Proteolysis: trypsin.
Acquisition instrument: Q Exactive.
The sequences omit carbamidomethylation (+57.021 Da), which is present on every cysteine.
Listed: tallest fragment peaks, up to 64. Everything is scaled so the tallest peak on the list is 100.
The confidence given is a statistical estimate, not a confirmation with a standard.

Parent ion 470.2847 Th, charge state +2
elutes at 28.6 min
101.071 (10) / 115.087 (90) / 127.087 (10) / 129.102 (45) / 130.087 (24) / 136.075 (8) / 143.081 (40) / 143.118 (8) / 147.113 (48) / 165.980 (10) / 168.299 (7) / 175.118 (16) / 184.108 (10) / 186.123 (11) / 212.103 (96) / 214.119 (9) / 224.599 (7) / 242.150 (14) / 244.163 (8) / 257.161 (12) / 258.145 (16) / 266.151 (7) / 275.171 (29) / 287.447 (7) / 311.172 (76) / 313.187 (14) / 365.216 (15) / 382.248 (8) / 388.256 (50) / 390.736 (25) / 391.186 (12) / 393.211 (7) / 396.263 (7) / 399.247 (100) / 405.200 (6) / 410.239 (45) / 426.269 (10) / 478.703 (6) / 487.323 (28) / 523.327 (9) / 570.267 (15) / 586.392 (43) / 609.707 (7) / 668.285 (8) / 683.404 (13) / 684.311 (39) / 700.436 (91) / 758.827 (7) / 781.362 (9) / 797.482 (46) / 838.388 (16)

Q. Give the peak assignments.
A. y1 (147.113) | y2 (275.171) | y3 (388.256) | y4 (487.323) | y4 2+ (244.163) | y5 (586.392) | y6 (700.436) | y7 (797.482) | y7 2+ (399.247) | b2 (143.081) | y1-H2O (129.102) | y1-NH3 (130.087) | y2-H2O (257.161) | y2-NH3 (258.145) | y6-NH3 (683.404) | y7-NH3 2+ (390.736) | a2 (115.087) | PN-CO internal (184.108) | NV-CO internal (186.123) | PN internal (212.103) | NV internal (214.119) | LQ internal (242.150) | PNV internal (311.172) | NVV internal (313.187) | PNVV internal (410.239) | NVVL internal (426.269) | immonium Q (101.071)

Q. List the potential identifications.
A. AAPNVVLQK - very high

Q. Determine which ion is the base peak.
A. m/z 399.247 is labelled y7 2+, which refers to the last 7 residues (PNVVLQK), charge 2+.

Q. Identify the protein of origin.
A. Large ribosomal subunit protein uL3 (rplC, A0A1Y0XA69), residues 30 to 38.